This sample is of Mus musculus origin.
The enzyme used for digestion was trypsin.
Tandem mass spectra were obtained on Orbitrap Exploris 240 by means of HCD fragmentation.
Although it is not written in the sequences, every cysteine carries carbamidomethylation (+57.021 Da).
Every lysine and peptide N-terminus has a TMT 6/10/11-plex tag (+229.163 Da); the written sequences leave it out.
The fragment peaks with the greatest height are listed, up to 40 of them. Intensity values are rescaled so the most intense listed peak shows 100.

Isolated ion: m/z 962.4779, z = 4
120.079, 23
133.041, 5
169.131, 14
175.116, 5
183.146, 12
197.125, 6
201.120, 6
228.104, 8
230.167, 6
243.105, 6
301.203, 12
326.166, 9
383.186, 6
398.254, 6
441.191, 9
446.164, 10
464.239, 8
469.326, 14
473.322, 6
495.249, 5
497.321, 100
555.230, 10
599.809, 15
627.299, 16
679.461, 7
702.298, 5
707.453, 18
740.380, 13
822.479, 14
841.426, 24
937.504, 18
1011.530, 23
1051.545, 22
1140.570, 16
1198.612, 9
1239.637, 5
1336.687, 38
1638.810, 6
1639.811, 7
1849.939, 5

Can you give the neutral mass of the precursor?
That works out to 3845.882 Da: (m/z − 1.00728) × 4.

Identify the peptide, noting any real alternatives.
APVPIDDNFCGLDINQPLGGSTPVEGLTLYTTSR (firm, 99%)

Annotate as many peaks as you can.
imm(F) 120.079
imm(C(cam)) 133.041
internal-PV-CO 169.131
y1 175.116
internal-PV 197.125
tag ion 230.167
internal-NQ 243.105
b1 301.203
internal-PID 326.166
internal-PVEG 383.186
b2 398.254
internal-PIDD 441.191
internal-CGLD 446.164
y4 464.239
a3 469.326
b3 497.321
internal-PIDDN 555.230
y5 627.299
a5 679.461
internal-PIDDNF 702.298
b5 707.453
y6 740.380
b6 822.479
y7 841.426
b7 937.504
y9 1011.530
b8 1051.545
y10 1140.570
b9 1198.612
y11 1239.637
y12 1336.687
y16 1638.810
y16 iso1 1639.811

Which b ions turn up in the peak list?
b1, b2, b3, b5, b6, b7, b8 and b9.

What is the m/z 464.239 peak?
The ion y4 gives the peak at m/z 464.239; it corresponds to the last 4 residues (TTSR), charge 1+.

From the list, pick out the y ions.
y1, y4, y5, y6, y7, y9, y10, y11, y12 and y16.